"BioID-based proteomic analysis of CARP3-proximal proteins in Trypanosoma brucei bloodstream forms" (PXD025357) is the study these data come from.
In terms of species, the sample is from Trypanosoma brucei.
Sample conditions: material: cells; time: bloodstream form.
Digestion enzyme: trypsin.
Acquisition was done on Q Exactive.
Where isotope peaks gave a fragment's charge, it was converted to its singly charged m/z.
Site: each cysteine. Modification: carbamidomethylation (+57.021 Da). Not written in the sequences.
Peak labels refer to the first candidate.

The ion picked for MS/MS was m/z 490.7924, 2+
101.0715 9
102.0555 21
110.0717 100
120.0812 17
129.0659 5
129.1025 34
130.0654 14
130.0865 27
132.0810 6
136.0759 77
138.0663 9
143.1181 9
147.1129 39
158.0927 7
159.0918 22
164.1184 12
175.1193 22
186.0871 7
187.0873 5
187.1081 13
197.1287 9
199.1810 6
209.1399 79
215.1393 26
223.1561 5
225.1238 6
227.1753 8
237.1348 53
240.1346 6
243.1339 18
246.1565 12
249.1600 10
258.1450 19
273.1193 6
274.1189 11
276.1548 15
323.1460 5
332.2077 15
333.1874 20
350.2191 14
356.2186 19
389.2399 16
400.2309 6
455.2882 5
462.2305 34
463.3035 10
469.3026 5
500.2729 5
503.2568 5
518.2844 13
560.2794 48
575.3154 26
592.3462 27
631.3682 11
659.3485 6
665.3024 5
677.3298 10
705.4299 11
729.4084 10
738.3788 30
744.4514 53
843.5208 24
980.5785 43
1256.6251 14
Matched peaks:
y1 +K 147.1129
y2 +E 276.1548
y3 +L 389.2399
y4 +E 518.2844
y5 +I 631.3682
y6 +L 744.4514
y7 +V 843.5208
b2 +HV 237.1348
b3 +L 350.2191
b4 +I 463.3035
b5 +E 592.3462
b6 +L 705.4299
y1-18 129.1025
y1-17 130.0865
y2-18 258.1450
y4-18 500.2729
b3-18 332.2077
a2 209.1399
parent 980.5785
int LI-28 199.1810
int IE-28 215.1393
int IE-18 225.1238
int LI 227.1753
int IE 243.1339
int LIE 356.2186
int VLIE 455.2882
int LIEL 469.3026
immonium E 102.0555
immonium H 110.0717
Interpretation: HVLIELEK (high)
Modifications: none; Theoretical neutral mass: 979.5702 Da; Precursor mass error: +0.0 ppm; Matched intensity: 58%; Bond coverage: 7 of 7; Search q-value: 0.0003; Protein match: Sarcoplasmic reticulum glycoprotein, putative (Tb04.1H19.730, Q584E9); Taxon: Trypanosoma brucei; Precursor neutral mass: 979.570 Da; Residues the ladder does not order: none